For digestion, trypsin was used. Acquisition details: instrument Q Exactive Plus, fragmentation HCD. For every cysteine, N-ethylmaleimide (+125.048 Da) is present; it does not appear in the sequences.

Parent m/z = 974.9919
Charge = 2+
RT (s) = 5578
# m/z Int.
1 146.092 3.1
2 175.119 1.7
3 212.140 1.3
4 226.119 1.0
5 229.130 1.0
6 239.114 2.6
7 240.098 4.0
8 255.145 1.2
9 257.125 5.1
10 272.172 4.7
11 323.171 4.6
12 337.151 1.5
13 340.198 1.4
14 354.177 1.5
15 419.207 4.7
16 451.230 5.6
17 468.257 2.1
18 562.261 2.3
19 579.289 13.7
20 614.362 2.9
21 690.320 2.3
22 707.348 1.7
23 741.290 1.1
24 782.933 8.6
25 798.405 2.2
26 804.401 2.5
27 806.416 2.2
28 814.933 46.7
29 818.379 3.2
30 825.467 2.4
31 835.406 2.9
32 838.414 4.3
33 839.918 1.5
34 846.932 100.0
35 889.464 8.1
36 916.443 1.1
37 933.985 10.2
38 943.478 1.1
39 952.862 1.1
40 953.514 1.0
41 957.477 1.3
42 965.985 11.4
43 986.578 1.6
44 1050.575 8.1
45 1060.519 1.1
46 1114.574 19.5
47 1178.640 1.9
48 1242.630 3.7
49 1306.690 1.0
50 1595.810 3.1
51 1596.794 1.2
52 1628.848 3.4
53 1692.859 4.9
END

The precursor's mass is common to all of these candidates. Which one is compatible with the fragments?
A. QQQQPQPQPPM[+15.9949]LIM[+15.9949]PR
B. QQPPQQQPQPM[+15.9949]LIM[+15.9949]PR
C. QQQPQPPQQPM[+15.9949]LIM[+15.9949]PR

B, that is, QQPPQQQPQPM[+15.9949]LIM[+15.9949]PR.

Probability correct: 0.99
Ions assigned: y1 +R (175.119), y2 +P (272.172), y3 +M[+15.9949] (419.207), y7 (889.464), y9 +PQ (1114.574), y10 +Q (1242.630), y13 +PQQ (1595.810), y13^2 (798.405), y14 +P (1692.859), y14^2 (846.932), b2 +QQ (257.125), b3 +P (354.177), b4 +P (451.230), b5 +Q (579.289), b6 +Q (707.348), b7 +Q (835.406), b9 +PQ (1060.519), y2-17 (255.145), y7-64 (825.467), y9-64 (1050.575), y10-64 (1178.640), y11-64 (1306.690), y14-64 (1628.848), y14-64^2 (814.933), y14-17^2 (838.414), b2-18 (239.114), b2-17 (240.098), b3-17 (337.151), b5-17 (562.261), b6-17 (690.320), b7-17 (818.379), a2 (229.130), precursor-18^2 (965.985), internal QP (226.119), internal QPP (323.171)